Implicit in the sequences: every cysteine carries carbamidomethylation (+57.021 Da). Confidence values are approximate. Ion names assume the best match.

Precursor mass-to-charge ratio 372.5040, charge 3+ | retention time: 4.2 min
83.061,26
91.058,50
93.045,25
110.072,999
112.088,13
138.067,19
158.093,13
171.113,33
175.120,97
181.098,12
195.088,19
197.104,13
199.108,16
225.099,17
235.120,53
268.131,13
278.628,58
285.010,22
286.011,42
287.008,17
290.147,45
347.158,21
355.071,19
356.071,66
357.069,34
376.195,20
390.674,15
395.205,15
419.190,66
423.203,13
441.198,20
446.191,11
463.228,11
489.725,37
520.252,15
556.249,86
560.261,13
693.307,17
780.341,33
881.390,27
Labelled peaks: y(1) 175.12, y(2) 290.15, y(3) 419.19, y(4) 556.25, y(4)++ 278.63, y(5) 693.31, y(5)++ 347.16, y(6) 780.34, y(6)++ 390.67, y(7) 881.39, y(7)++ 441.20, y(8)++ 489.73, b(2) 235.12, b(4) 423.20, b(5) 560.26, y(1)-NH3 158.09, a(4) 395.21, int. PT-CO 171.11, int. PT-H2O 181.10, int. SH-CO 197.10, int. PT 199.11, int. SH 225.10, immonium H 110.07, immonium R-NH3 112.09
Call: HPTSHHEDR - confident, 99%
Modified residues: none; Elemental formula: C45H66N18O16; Calculated mass: 1114.4904 Da; Precursor error: -0.2 ppm; Explained intensity: 81%; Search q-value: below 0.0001; Protein: Filaggrin (FLG, P20930); Taxon: Homo sapiens; Measured neutral mass: 1114.490 Da; Residues the ladder does not order: none

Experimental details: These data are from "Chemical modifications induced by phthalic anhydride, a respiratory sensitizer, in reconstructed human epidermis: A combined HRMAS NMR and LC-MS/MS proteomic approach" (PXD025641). Material from Homo sapiens was analysed. Sample details: material: reconstructed human epidermis; treatment: phthalic anhydride (13C). Proteins were proteolysed with trypsin. Measurements were performed with Q Exactive HF as the instrument.